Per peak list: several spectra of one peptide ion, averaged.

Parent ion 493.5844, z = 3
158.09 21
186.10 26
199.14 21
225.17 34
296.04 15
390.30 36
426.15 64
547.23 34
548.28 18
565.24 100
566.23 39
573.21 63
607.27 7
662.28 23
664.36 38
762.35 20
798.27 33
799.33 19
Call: KHEAVVNEFYSR
Confidence in the match: 0.90
Close rivals: nothing close
Molecular formula: C66H99N19O20; Theoretical neutral mass: 1477.7314 Da
Assigned peaks:
ion	m/z
b5	565.24
b5 M+1	566.23
b6	664.36
b5-H2O	547.23
y1-NH3	158.09
y10++	607.27

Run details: Sample source (organism): Zea mays. Fragmentation was carried out by HCD. Expect fragment mass errors of up to 0.5 m/z.